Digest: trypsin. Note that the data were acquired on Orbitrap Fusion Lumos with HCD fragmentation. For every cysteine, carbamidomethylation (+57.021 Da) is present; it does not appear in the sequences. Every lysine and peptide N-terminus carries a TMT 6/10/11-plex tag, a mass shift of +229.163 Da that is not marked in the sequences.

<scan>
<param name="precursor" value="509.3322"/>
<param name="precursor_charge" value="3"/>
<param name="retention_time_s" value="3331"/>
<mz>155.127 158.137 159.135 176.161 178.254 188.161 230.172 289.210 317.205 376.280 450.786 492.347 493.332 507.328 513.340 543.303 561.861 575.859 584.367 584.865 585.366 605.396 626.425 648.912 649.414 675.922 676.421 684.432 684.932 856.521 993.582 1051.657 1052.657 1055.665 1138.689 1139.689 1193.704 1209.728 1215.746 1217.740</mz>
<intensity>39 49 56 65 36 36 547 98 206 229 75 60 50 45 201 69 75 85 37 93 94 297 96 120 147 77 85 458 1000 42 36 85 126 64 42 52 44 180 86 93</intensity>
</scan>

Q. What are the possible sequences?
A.
#1 SPEKLHK, probability 99%

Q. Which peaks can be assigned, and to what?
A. y1 = 376.28, y2 = 513.34, y3 = 626.43, y4++ = 492.35, y6++ = 605.40, b1 = 317.21, b3 = 543.30, b4++ = 450.79, b5++ = 507.33, b6++ = 575.86, a1 = 289.21, internal PEK = 584.37, intact tag = 230.17

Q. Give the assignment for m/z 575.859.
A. The peak at m/z 575.859 comes from b6++, that is, the first 6 residues (SPEKLH), charge 2+.

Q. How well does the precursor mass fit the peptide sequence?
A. Calculated m/z 509.3272 implies an error of +9.9 ppm.

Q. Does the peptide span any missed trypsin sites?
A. 1, namely after K4.